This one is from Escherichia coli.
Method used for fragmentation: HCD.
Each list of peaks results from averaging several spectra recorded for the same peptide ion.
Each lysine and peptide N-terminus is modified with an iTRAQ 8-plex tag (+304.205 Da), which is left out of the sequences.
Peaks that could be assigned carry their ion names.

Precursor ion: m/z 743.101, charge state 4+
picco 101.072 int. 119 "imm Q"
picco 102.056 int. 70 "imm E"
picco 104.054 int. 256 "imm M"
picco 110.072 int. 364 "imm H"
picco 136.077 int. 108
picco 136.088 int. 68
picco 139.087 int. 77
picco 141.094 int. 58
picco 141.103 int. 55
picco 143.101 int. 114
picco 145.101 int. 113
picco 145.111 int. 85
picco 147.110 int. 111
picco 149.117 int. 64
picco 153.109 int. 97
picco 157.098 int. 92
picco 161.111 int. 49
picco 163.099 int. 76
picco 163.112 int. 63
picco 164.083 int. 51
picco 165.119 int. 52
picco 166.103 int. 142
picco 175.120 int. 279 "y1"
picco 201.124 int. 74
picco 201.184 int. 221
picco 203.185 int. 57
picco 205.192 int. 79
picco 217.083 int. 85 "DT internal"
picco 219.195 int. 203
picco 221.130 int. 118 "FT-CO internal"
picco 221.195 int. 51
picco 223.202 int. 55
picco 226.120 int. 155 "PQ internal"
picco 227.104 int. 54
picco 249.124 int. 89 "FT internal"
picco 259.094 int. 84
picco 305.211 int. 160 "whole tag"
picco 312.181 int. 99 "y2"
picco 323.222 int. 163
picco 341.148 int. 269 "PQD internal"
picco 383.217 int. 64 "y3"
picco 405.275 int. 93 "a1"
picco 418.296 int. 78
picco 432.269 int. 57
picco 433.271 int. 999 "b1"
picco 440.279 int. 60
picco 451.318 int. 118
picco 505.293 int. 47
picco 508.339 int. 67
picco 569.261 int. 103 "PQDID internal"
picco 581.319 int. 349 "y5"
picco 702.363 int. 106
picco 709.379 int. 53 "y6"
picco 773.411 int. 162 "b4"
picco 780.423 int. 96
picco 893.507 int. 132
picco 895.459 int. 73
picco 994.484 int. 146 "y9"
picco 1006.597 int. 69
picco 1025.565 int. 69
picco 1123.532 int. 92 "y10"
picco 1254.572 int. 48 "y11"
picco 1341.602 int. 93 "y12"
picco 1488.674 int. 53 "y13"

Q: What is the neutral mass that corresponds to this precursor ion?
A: 2968.375 Da, obtained as 4 × (m/z − 1.00728).

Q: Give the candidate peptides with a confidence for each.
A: QPQDIDTMFTFSMEGNNQPTAHR
Posterior probability: 99%